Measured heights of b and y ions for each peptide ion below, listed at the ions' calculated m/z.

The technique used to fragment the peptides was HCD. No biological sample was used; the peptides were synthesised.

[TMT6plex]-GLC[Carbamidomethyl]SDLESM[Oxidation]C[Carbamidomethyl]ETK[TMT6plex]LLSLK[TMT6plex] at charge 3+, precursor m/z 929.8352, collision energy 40
1549.9387(2%) = y9
1260.8655(4%) = y7
1206.6149(4%) = b17(2+)
1159.8179(5%) = y6
1091.5240(15%) = b8
1004.4920(42%) = b7
875.4494(28%) = b6
802.5599(28%) = y5
775.4730(6%) = y9(2+)
762.3654(100%) = b5
695.4577(10%) = y8(2+)
689.4759(35%) = y4
647.3384(9%) = b4
630.9364(16%) = y7(2+)
580.4125(13%) = y6(2+)
576.3918(49%) = y3
560.3064(22%) = b3
489.3598(26%) = y2
400.2757(31%) = b2
376.2757(67%) = y1
287.1917(40%) = b1

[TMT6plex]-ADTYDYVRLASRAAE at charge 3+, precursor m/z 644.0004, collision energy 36
958.4355(8%) = b6
856.4519(15%) = b13(2+)
795.3722(54%) = b5
757.8835(23%) = y13(2+)
717.3890(15%) = y7
604.3049(15%) = y6
568.3146(100%) = y10(2+)
517.2819(15%) = b3
416.2343(23%) = b2
148.0604(8%) = y1

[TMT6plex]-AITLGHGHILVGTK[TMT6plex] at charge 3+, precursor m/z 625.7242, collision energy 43
879.5250(50%) = b7
859.5814(16%) = y6
822.5035(30%) = b6
746.4974(57%) = y5
685.4446(100%) = b5
633.4133(61%) = y4
628.4232(32%) = b4
565.3376(13%) = b9(2+)
534.3448(95%) = y3
515.3391(44%) = b3
508.7956(42%) = b8(2+)
477.3234(21%) = y2
440.2661(42%) = b7(2+)
414.2914(25%) = b2
411.7554(29%) = b6(2+)
376.2757(44%) = y1
301.2073(26%) = b1

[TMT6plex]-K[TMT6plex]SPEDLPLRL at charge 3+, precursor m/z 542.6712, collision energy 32
1039.5782(2%) = y9
952.5462(4%) = y8
726.4509(5%) = y6
669.9053(9%) = b8(2+)
613.3633(6%) = b7(2+)
611.4239(32%) = y5
587.4281(1%) = b1
564.8369(33%) = b6(2+)
508.2949(100%) = b5(2+)
498.3398(14%) = y4
450.7814(7%) = b4(2+)
337.7337(12%) = b2(2+)
294.2177(6%) = b1(2+)
132.1019(1%) = y1

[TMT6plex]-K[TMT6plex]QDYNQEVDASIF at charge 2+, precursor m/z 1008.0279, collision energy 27
1463.7894(2%) = b8
1364.7211(3%) = b7
1235.6785(2%) = b6
1107.6199(2%) = b5
993.5770(2%) = b4
925.4885(21%) = b12(2+)
868.9464(78%) = b11(2+)
830.5136(12%) = b3
825.4304(65%) = b10(2+)
789.9119(100%) = b9(2+)
732.3984(41%) = b8(2+)
715.4867(2%) = b2
682.8641(39%) = b7(2+)
618.3429(9%) = b6(2+)
587.4281(3%) = b1
279.1703(4%) = y2

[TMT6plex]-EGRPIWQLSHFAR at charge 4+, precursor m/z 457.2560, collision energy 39
1096.6101(6%) = b7
1044.5374(2%) = y8
968.5515(3%) = b6
858.4581(5%) = y7
730.3995(12%) = y6
648.8668(18%) = b9(2+)
617.3154(41%) = y5
605.3507(22%) = b8(2+)
572.3354(4%) = b3
548.8087(95%) = b7(2+)
530.2834(50%) = y4
484.7794(59%) = b6(2+)
416.2343(5%) = b2
393.2245(100%) = y3
391.7397(48%) = b5(2+)
359.2128(13%) = b1
335.1977(4%) = b4(2+)
309.1613(6%) = y5(2+)
286.6713(16%) = b3(2+)
265.6453(28%) = y4(2+)
246.1561(28%) = y2
175.1190(55%) = y1

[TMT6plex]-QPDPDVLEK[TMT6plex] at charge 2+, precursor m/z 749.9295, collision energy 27
1141.6302(39%) = y8
1123.5833(6%) = b8
1044.5775(1%) = y7
994.5406(3%) = b7
929.5505(78%) = y6
881.4566(3%) = b6
782.3882(17%) = b5
717.4708(21%) = y4
618.4024(7%) = y3
571.3187(24%) = y8(2+)
570.3085(100%) = b3
505.3183(7%) = y2
465.2789(4%) = y6(2+)
455.2816(2%) = b2
376.2757(18%) = y1
358.2288(99%) = b1

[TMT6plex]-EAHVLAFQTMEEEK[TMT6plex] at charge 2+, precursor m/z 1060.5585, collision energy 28
1690.8672(10%) = y12
1553.8082(24%) = y11
1486.7562(10%) = b11
1454.7399(71%) = y10
1341.6558(47%) = y9
1270.6187(43%) = y8
1125.6254(22%) = b8
1123.5503(25%) = y7
997.5668(29%) = b7
995.4917(18%) = y6
894.4440(17%) = y5
881.4558(12%) = y13(2+)
850.4984(58%) = b6
845.9372(14%) = y12(2+)
779.4613(60%) = b5
763.4035(12%) = y4
666.3773(100%) = b4
634.3609(19%) = y3
567.3088(75%) = b3
505.3183(25%) = y2
430.2499(28%) = b2
376.2757(40%) = y1
359.2128(31%) = b1

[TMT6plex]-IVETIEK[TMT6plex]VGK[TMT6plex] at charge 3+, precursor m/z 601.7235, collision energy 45
1232.7979(6%) = y7
1131.7501(5%) = y6
1018.6661(10%) = y5
914.5396(27%) = b6
889.6235(9%) = y4
785.4970(20%) = b5
730.9581(9%) = y9(2+)
685.9366(3%) = b8(2+)
681.4238(11%) = y8(2+)
672.4130(46%) = b4
636.4024(12%) = b7(2+)
616.9026(11%) = y7(2+)
571.3653(52%) = b3
566.3787(7%) = y6(2+)
532.3656(49%) = y3
509.8367(6%) = y5(2+)
445.3154(15%) = y4(2+)
442.3227(39%) = b2
433.2972(74%) = y2
376.2757(42%) = y1
343.2543(100%) = b1

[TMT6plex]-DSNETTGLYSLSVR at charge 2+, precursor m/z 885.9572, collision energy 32
1596.7954(22%) = b13
1497.7271(21%) = b12
1426.7173(91%) = y13
1410.6949(16%) = b11
1339.6852(27%) = y12
1297.6110(38%) = b10
1225.6423(22%) = y11
1210.5789(34%) = b9
1096.5997(60%) = y10
1047.5156(74%) = b8
995.5520(29%) = y9
934.4315(59%) = b7
894.5043(38%) = y8
837.4828(8%) = y7
776.3624(40%) = b5
724.3988(16%) = y6
675.3147(62%) = b4
561.3355(23%) = y5
546.2721(29%) = b3
432.2292(26%) = b2
361.2194(15%) = y3
345.1971(95%) = b1
274.1874(12%) = y2
175.1190(100%) = y1